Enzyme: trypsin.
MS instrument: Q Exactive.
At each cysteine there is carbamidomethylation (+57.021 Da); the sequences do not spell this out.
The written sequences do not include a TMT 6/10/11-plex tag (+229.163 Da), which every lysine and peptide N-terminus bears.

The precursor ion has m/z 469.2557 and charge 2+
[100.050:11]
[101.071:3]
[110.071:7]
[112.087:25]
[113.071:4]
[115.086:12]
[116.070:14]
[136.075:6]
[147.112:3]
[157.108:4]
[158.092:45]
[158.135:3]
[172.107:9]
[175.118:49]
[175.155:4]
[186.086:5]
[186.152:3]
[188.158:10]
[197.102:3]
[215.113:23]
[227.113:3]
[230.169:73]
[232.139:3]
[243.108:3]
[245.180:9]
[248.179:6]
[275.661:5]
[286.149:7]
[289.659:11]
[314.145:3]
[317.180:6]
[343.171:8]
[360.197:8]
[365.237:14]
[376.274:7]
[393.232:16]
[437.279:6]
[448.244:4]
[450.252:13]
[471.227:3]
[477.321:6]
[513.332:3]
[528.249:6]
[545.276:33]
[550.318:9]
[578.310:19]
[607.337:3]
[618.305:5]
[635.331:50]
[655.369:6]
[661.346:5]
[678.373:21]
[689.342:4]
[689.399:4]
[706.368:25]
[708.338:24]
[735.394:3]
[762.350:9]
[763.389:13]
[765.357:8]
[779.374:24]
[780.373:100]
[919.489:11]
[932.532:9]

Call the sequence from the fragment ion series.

With m/z 469.2557 and charge 2+, the precursor has a neutral mass of 936.497 Da.

y-ion series, C-terminus onward, starting at 19.018 (water plus a proton):
y1 175.118: +156.100 = R
y2 232.139: +57.021 = G
y ion 360.197: +128.058 = perhaps Q, or A + G (order unknown)
y ion 545.276: +185.079 = perhaps A + N, or G + Q (order unknown)
From the last y ion to the intact peptide (MH+): 392.23 = Y with the terminal +229.16

Start at 1.007 (a proton) and follow the b series from the N-terminus:
b1 393.232: +392.225 = Y with the terminal +229.16
b2 450.252: +57.020 = G
b3 578.310: +128.058 = Q
b4 635.331: +57.021 = G
b5 706.368: +71.037 = A
b6 763.389: +57.021 = G
From the final b ion to the full peptide (MH+, water subtracted): 156.10 = R

The match is the peptide YGQGAGR. Its calculated mass is 936.498 Da.

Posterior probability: 0.99
Ion assignments:
101.071 Q immonium
112.087 R-NH3 immonium
136.075 Y immonium
157.108 y1-H2O
158.092 y1-NH3
175.118 y1
186.086 internal GQ
215.113 y2-NH3
230.169 tag ion
232.139 y2
243.108 internal GQG
286.149 y3-NH3
314.145 internal GQGA
343.171 y4-NH3
360.197 y4
365.237 a1
393.232 b1
450.252 b2
471.227 y5-NH3
528.249 y6-NH3
545.276 y6
550.318 a3
578.310 b3
607.337 a4
618.305 b4-NH3
635.331 b4
678.373 a5
689.342 b5-NH3
706.368 b5
735.394 a6
763.389 b6